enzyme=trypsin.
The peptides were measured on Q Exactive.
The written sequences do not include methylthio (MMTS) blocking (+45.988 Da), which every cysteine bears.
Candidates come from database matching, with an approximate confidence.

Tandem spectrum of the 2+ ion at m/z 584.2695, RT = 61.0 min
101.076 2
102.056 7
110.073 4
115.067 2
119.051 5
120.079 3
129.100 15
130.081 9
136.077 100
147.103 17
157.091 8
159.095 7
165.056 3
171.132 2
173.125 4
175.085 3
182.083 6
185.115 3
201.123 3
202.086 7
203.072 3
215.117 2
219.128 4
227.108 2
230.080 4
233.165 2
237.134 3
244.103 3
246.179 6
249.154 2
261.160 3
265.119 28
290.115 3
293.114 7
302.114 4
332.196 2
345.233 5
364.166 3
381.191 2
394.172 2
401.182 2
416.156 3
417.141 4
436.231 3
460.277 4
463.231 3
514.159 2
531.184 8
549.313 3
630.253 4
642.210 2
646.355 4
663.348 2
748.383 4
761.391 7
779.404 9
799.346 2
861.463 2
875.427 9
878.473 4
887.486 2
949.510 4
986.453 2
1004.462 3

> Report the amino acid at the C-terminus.
K (lysine).

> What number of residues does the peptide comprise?
It has 9 residues.

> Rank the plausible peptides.
YENDWDVVK - almost certain

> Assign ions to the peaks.
102.056 E immonium; 136.077 Y immonium; 246.179 y2; 265.119 a2; 293.114 b2; 302.114 int DW; 381.191 y6++; 401.182 int WDV; 416.156 int NDW; 417.141 int DWD; 460.277 y4; 531.184 int NDWD; 646.355 y5; 761.391 y6; 875.427 y7; 986.453 y8-H2O; 1004.462 y8